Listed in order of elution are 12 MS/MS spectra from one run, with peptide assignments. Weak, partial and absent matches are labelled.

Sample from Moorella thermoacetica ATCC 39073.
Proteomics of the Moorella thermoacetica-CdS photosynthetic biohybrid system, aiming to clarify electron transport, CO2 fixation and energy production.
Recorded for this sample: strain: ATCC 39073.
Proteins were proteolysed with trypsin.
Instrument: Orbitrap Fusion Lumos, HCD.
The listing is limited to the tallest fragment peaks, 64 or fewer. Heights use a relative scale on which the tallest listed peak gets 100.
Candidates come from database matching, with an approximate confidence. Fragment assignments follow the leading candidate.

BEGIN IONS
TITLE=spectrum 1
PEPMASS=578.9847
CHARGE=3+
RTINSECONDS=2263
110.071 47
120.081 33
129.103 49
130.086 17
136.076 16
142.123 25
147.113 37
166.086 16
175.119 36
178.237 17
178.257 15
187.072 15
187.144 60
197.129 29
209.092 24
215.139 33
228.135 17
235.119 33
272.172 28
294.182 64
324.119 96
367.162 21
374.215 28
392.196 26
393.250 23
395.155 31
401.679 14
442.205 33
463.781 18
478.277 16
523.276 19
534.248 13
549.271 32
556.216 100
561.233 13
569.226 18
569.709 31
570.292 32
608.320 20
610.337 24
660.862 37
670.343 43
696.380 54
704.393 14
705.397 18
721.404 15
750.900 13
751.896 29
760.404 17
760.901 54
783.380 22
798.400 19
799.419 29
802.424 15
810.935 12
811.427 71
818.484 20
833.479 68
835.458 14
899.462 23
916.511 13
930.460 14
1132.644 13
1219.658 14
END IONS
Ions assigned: 147.113 (y1 +K), 294.182 (y2 +F), 393.250 (y3 +V), 197.129 (y3(2+)), 833.479 (y7), 1132.644 (y10 +GNK), 1219.658 (y11 +S), 610.337 (y11(2+)), 660.862 (y12(2+) +T), 696.380 (y13(2+) +A), 760.404 (y14(2+) +Q), 810.935 (y15(2+) +T), 215.139 (b2 +IT), 129.103 (y1-H2O), 130.086 (y1-NH3), 751.896 (y14-NH3(2+)), 802.424 (y15-NH3(2+)), 187.144 (a2), 120.081 (imm. F), 760.901 (y14(2+)+i)
Assignment: ITQATSGNKPTEIVFK via the M+1 peak [low]; alternatively ITQ[+0.9840]ATSGNKPTEIVFK [low]
Deamidation and a 13C precursor both add about 1 Da.
Protein: Copper amine oxidase-like protein (Moth_2343, Q2RG10); Species: Moorella thermoacetica

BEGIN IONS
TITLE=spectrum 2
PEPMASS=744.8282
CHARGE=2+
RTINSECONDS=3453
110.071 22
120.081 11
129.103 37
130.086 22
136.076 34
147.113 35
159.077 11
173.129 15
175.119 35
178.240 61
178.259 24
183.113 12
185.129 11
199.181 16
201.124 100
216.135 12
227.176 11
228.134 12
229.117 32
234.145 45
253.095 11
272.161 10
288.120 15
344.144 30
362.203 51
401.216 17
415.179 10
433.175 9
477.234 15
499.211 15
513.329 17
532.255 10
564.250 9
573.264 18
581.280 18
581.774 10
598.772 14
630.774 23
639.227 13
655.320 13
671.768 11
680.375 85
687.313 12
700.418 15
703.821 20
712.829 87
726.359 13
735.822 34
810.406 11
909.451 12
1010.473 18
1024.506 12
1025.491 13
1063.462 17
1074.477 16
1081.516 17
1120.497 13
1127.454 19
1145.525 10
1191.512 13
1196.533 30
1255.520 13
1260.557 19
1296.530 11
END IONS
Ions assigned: 147.113 (y1 +K), 234.145 (y2 +S), 362.203 (y4 +GA), 477.234 (y5 +D), 1074.477 (y10), 1145.525 (y11 +A), 573.264 (y11(2+)), 1260.557 (y12 +D), 630.774 (y12(2+)), 687.313 (y13(2+) +L), 229.117 (b2 +DL), 344.144 (b3 +D), 415.179 (b4 +A), 639.227 (b6 +SD[+21.9819]), 1127.454 (b10), 1255.520 (b12 +GA), 129.103 (y1-H2O), 130.086 (y1-NH3), 216.135 (y2-H2O), 1010.473 (y10-CH4SO), 1081.516 (y11-CH4SO), 564.250 (y11-H2O(2+)), 598.772 (y12-CH4SO(2+)), 655.320 (y13-CH4SO(2+)), 1063.462 (b10-CH4SO), 1191.512 (b12-CH4SO), 201.124 (a2), 712.829 (precursor-CH4SO(2+)), 735.822 (precursor-H2O(2+))
Assignment: DLDASDM[+15.9949]LIDGASK with a sodium ion in place of a proton (+21.982 Da) (unlocalised) [high]
Protein: Copper amine oxidase-like protein (Moth_2343, Q2RG10); Species: Moorella thermoacetica

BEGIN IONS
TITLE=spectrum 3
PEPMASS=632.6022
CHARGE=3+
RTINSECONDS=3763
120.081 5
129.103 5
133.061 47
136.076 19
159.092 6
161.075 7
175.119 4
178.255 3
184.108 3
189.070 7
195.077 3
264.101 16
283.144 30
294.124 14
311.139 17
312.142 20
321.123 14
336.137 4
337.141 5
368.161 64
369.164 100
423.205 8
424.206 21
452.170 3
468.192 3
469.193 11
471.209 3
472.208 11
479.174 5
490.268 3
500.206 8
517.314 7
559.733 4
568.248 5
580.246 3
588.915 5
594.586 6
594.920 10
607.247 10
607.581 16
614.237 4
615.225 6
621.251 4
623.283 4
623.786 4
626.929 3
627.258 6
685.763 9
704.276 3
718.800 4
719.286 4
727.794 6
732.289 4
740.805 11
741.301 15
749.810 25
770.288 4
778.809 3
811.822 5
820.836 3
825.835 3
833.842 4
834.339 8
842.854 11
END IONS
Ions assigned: 490.268 (y4), 749.810 (y13(2+)), 500.206 (y13(3+)), 842.854 (y14(2+) +W), 594.586 (y15(3+) +P), 129.103 (y1-H2O), 740.805 (y13-H2O(2+)), 741.301 (y13-NH3(2+)), 833.842 (y14-H2O(2+)), 834.339 (y14-NH3(2+)), 195.077 (b2-NH3), 184.108 (a2), 626.929 (precursor-NH3(3+)), 136.076 (imm. Y), 159.092 (imm. W), 594.920 (y15(3+)+i), 627.258 (precursor-NH3(3+)+i)
Assignment: NPWGGSYTYINDTNQK with a calcium ion in place of two protons (+37.947 Da) (unlocalised) [very low]

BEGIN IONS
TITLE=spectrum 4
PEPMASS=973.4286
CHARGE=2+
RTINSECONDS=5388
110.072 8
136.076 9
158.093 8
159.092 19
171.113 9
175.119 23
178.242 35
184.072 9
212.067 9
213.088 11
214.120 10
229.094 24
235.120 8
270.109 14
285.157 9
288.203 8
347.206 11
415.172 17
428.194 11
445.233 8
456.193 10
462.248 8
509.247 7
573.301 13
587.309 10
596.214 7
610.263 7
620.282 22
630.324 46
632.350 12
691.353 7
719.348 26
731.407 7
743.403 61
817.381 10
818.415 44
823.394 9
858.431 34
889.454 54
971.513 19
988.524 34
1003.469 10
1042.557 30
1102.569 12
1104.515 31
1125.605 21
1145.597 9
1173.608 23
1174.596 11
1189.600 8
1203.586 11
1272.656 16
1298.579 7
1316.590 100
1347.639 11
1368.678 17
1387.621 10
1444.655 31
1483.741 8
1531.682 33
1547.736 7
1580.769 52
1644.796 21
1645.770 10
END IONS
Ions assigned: 175.119 (y1 +R), 817.381 (y7), 1003.469 (y8 +W), 1104.515 (y9 +T), 610.263 (y10(2+) +D), 1316.590 (y11 +P), 1387.621 (y12 +A), 1444.655 (y13 +G), 1531.682 (y14 +S), 229.094 (b2 +NN), 415.172 (b3 +W), 158.093 (y1-NH3), 1298.579 (y11-H2O), 212.067 (b2-NH3), 136.076 (imm. Y), 159.092 (imm. W)
Assignment: NNWSGAPDTWN[-17.0265]GPYLDR [moderate]

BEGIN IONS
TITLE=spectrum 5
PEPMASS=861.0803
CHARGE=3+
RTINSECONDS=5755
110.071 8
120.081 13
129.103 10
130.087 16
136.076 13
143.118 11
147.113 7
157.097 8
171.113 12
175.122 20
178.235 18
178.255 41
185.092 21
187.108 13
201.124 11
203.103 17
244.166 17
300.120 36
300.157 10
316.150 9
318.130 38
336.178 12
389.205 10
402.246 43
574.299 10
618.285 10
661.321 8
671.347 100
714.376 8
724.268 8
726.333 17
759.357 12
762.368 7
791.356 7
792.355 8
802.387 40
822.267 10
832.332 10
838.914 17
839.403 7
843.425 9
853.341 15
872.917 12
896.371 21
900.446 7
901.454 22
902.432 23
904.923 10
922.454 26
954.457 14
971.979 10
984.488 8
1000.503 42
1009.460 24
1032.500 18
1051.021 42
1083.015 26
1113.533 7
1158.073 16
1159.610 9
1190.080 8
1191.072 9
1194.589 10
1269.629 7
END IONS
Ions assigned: 175.122 (y1 +R), 402.246 (y3 +NI), 574.299 (y5 +GD), 671.347 (y6 +P), 336.178 (y6(2+)), 802.387 (y7 +M), 901.454 (y8 +V), 791.356 (y14(2+)), 904.923 (y16(2+) +NL), 954.457 (y17(2+) +V), 1032.500 (y19(2+) +GV), 1083.015 (y20(2+) +T), 1190.080 (y22(2+) +DV), 203.103 (b2 +TT), 318.130 (b3 +D), 1113.533 (y10-CH4SO), 1269.629 (y12-CH4SO), 759.357 (y14-CH4SO(2+)), 872.917 (y16-CH4SO(2+)), 922.454 (y17-CH4SO(2+)), 1000.503 (y19-CH4SO(2+)), 1051.021 (y20-CH4SO(2+)), 1158.073 (y22-CH4SO(2+)), 185.092 (b2-H2O), 300.120 (b3-H2O), 129.103 (internal GV-CO), 157.097 (internal GV), 201.124 (internal VT), 316.150 (internal TDV)
Assignment: TTDVTGVVNLPEGVEM[+15.9949]VMPGDNIR and a sodium ion in place of a proton (+21.982 Da), position not fixed by the fragments [high]

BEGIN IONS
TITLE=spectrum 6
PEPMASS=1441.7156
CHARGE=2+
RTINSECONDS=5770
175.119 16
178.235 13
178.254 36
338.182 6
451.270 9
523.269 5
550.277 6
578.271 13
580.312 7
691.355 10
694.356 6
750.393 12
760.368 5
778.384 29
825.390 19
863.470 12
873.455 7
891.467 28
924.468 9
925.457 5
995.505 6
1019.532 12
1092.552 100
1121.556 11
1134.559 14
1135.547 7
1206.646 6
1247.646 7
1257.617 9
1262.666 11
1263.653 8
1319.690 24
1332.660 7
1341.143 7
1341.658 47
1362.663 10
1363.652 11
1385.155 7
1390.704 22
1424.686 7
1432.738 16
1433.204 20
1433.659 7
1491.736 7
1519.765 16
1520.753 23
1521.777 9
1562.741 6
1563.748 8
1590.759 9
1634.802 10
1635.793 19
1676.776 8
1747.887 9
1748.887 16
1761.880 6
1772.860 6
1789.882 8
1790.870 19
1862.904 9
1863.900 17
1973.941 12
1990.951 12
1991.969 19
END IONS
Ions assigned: 175.119 (y1 +R), 338.182 (y2 +Y), 451.270 (y3 +L), 580.312 (y4 +E), 694.356 (y5 +N), 825.390 (y6 +M), 924.468 (y7 +V), 995.505 (y8 +A), 1092.552 (y9 +P), 1262.666 (y11 +GI), 1319.690 (y12 +G), 1390.704 (y13 +A), 1519.765 (y14 +E), 760.368 (y14(2+)), 1634.802 (y15 +D), 1747.887 (y16 +L), 1862.904 (y17 +D), 1990.951 (y18 +Q), 1341.143 (y25(2+)), 778.384 (b8), 891.467 (b9 +I), 1019.532 (b10 +Q), 1134.559 (b11 +D), 1247.646 (b12 +L), 1362.663 (b13 +D), 1491.736 (b14 +E), 1562.741 (b15 +A), 1676.776 (b17 +GG), 1789.882 (b18 +I), 1973.941 (y18-NH3), 1332.660 (y25-NH3(2+)), 873.455 (b9-H2O), 1772.860 (b18-NH3), 750.393 (a8), 1761.880 (a18), 578.271 (internal PAGSQH), 1563.748 (b15+i), 1635.793 (y15+i), 1748.887 (y16+i), 1863.900 (y17+i), 1991.969 (y18+i)
Assignment: LSPAGSQHIQDLDEAGGIPAVMNELYR via the M+1 peak [very high]
PTMs: none; Molecular formula: C124H197N35O42S; Calculated mass: 2880.4076 Da; Backbone bonds with an ion: 20 of 26

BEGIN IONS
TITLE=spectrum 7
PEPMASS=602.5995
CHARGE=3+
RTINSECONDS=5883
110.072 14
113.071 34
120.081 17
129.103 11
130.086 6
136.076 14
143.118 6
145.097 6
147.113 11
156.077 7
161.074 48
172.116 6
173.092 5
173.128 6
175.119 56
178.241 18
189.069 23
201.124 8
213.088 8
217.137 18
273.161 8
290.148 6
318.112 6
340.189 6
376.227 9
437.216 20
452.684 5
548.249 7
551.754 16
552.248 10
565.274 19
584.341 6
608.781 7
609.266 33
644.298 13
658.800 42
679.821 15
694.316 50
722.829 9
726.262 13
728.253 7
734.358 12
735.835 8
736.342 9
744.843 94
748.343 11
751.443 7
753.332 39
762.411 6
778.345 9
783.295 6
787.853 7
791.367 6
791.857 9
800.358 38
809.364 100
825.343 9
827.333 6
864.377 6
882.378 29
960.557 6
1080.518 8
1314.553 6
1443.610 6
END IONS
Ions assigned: 175.119 (y1 +R), 290.148 (y2 +D), 437.216 (y3 +F), 565.274 (y4 +Q), 753.332 (y6 +GM), 882.378 (y7 +E), 1080.518 (y9 +VV), 609.266 (y10(2+) +D[+21.9819]), 658.800 (y11(2+) +V), 694.316 (y12(2+) +A), 744.843 (y13(2+) +T), 809.364 (y14(2+) +E), 189.069 (b2 +GM), 318.112 (b3 +E), 825.343 (b8), 548.249 (y4-NH3), 735.835 (y13-H2O(2+)), 800.358 (y14-H2O(2+)), 161.074 (a2), 145.097 (internal TA-CO), 173.092 (internal TA), 120.081 (imm. F), 736.342 (y13-H2O(2+)+i)
Assignment: GMETAVDVVEGMQFDR and a sodium ion in place of a proton (+21.982 Da), position not fixed by the fragments [high]

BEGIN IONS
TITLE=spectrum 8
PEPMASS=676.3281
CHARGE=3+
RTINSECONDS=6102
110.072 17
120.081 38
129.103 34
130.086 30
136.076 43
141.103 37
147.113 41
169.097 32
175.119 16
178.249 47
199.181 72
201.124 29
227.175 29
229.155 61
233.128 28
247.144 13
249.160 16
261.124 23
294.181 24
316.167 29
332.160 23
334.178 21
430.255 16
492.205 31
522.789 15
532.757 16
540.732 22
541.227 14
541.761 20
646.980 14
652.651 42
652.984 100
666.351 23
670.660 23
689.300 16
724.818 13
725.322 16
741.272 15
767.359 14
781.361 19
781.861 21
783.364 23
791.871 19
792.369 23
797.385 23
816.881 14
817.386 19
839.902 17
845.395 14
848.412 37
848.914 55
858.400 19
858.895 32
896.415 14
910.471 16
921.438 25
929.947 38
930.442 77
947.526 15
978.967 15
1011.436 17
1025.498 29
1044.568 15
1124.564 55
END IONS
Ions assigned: 147.113 (y1 +K), 294.181 (y2 +F), 947.526 (y9), 1044.568 (y10 +P), 522.789 (y10(2+)), 791.871 (y14(2+)), 848.412 (y15(2+) +I), 929.947 (y16(2+) +Y), 652.651 (y17(3+) +P), 169.097 (b2 +AP), 332.160 (b3 +Y), 741.272 (b6 +IEE[+37.9469]), 129.103 (y1-H2O), 130.086 (y1-NH3), 783.364 (y14-NH3(2+)), 839.902 (y15-NH3(2+)), 921.438 (y16-NH3(2+)), 141.103 (a2), 670.660 (precursor-NH3(3+)), 120.081 (imm. F), 136.076 (imm. Y), 792.369 (y14(2+)+i), 848.914 (y15(2+)+i), 930.442 (y16(2+)+i)
Assignment: APYIEEIEPPAEALATFK + a calcium ion in place of two protons (+37.947 Da) (site open) [low]

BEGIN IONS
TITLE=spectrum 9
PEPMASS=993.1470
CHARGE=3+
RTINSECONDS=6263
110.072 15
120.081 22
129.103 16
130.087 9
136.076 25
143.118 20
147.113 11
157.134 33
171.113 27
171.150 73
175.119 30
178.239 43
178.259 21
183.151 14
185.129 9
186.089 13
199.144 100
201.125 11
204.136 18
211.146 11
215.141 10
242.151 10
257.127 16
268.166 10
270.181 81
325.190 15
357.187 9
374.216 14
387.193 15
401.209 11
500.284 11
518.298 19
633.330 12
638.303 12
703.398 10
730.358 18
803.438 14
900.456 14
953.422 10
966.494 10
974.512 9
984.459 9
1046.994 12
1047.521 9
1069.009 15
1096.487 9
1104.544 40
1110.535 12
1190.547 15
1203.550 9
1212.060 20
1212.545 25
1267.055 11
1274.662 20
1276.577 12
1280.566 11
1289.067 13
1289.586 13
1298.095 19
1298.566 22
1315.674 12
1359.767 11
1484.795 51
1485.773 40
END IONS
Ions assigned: 147.113 (y1 +K), 204.136 (y2 +G), 518.298 (y5 +NTV), 633.330 (y6 +D), 803.438 (y8 +GL), 966.494 (y9 +Y), 1069.009 (y19(2+)), 1212.060 (y23(2+)), 1298.095 (y25(2+) +GD), 199.144 (b2 +VV), 270.181 (b3 +A), 129.103 (y1-H2O), 130.087 (y1-NH3), 500.284 (y5-H2O), 1203.550 (y23-NH3(2+)), 1289.067 (y25-H2O(2+)), 1289.586 (y25-NH3(2+)), 171.150 (a2), 242.151 (internal AIG), 120.081 (imm. F), 136.076 (imm. Y)
Assignment: VVAIGDGGGDVTFTVQENTLYGLDNTVGK with a potassium ion in place of a proton (+37.956 Da); the site is not settled [low]

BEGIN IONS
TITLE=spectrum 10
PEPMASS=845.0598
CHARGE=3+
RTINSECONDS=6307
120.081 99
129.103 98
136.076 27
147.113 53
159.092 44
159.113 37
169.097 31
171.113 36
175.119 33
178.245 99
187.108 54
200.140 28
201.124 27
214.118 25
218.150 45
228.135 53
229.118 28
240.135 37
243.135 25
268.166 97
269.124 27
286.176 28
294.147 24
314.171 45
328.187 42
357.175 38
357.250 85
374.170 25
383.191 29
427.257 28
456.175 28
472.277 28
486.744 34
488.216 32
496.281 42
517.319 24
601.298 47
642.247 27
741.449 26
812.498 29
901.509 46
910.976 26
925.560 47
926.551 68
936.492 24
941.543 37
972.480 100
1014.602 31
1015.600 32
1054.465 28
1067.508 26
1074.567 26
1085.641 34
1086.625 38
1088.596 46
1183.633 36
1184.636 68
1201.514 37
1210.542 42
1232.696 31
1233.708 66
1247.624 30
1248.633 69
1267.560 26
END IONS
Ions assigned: 147.113 (y1 +K), 218.150 (y2 +A), 517.319 (y4 +WI), 972.480 (y8), 486.744 (y8(2+)), 171.113 (b2 +IG), 228.135 (b3 +G), 1210.542 (b12), 1267.560 (b13 +G), 129.103 (y1-H2O), 201.124 (y2-NH3), 200.140 (a3), 268.166 (internal TAL-H2O), 286.176 (internal TAL), 456.175 (internal PDNE), 120.081 (imm. F), 159.092 (imm. W)
Assignment: IGGTALVENSMDGFFPDNEWIAK plus a sodium ion in place of a proton (+21.982 Da), site not determined [low]

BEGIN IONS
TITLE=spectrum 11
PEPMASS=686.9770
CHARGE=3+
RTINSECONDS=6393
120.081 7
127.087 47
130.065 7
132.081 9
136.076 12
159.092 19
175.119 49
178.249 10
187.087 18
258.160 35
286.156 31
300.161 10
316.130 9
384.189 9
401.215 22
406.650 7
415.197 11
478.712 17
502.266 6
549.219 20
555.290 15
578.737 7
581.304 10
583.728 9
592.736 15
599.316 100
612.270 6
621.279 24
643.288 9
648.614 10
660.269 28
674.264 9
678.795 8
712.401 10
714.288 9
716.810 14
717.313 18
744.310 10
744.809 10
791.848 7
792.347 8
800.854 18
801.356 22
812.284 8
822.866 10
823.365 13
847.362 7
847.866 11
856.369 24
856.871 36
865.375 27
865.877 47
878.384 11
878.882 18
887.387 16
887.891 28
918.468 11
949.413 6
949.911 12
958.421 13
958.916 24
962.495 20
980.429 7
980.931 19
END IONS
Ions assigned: 175.119 (y1 +R), 401.215 (y3 +PE), 502.266 (y4 +T), 599.316 (y5 +P), 300.161 (y5(2+)), 712.401 (y6 +I), 962.495 (y8 +SY), 822.866 (y14(2+)), 887.387 (y15(2+) +E), 980.429 (y16(2+) +W), 286.156 (b2 +VW), 415.197 (b3 +E), 384.189 (y3-NH3), 581.304 (y5-H2O), 878.384 (y15-H2O(2+)), 878.882 (y15-NH3(2+)), 258.160 (a2), 136.076 (imm. Y), 159.092 (imm. W), 823.365 (y14(2+)+i), 887.891 (y15(2+)+i)
Assignment: VWELMDAVDSYIPTPER with a calcium ion in place of two protons (+37.947 Da); the site is not settled [high]
Protein: Elongation factor Tu (tuf, Q2RFP5); Species: Moorella thermoacetica

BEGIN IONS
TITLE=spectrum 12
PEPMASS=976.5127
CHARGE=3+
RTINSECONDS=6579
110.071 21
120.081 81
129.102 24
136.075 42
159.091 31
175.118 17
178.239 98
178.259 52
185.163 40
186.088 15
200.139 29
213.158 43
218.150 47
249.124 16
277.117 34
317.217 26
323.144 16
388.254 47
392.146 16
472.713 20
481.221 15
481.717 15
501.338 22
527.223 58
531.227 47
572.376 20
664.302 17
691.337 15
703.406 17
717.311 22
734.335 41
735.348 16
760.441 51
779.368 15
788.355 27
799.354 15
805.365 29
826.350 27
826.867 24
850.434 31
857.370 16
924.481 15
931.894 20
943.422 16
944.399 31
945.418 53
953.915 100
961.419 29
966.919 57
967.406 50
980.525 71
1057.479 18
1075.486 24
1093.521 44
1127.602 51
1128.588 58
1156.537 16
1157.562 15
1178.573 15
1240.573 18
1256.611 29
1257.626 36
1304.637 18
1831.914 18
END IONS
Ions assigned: nothing assigned
Assignment: no reliable match